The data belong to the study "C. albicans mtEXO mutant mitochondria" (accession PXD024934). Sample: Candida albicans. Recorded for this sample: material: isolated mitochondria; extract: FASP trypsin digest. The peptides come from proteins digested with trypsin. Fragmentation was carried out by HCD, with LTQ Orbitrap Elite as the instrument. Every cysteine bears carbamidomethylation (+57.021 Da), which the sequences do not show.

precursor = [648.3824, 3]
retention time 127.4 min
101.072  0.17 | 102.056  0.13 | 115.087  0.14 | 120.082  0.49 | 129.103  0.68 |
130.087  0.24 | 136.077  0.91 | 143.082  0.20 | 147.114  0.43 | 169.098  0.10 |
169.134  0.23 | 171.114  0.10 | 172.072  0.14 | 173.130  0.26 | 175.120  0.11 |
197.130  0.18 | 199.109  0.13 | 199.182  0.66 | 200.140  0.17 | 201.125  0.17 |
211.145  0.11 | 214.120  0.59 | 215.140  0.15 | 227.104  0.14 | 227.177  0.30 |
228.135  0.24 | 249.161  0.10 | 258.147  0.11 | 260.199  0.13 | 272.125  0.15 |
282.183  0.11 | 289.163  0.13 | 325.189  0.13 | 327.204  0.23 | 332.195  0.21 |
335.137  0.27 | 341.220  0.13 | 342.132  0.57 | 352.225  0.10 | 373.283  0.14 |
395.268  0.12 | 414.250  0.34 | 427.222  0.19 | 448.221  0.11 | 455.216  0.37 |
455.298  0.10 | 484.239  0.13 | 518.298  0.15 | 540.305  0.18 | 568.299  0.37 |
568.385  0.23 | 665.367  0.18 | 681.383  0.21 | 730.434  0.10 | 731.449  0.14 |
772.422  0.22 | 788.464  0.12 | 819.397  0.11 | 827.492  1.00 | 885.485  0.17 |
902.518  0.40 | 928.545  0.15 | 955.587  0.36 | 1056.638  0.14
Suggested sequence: KVNLIYGNLTPEDILLK (99%)
Modifications: none; Chemical formula: C90H151N21O26; Precursor error: +5.9 ppm; Order not shown by the fragments: K1-L4, E12-I14
Fragment ions:
147.114  y1
260.199  y2
373.283  y3
730.434  y6
827.492  y7
414.250  y7^2
928.545  y8
455.298  b4
568.385  b5
731.449  b6
788.464  b7
902.518  b8
129.103  y1-18
130.087  y1-17
211.145  b2-17
325.189  b3-17
885.485  b8-17
327.204  internal-VNL
335.137  internal-YGN
341.220  internal-NLI
342.132  internal-PED
448.221  internal-IYGN
455.216  internal-PEDI
568.299  internal-PEDIL
681.383  internal-PEDILL
102.056  imm E
136.077  imm Y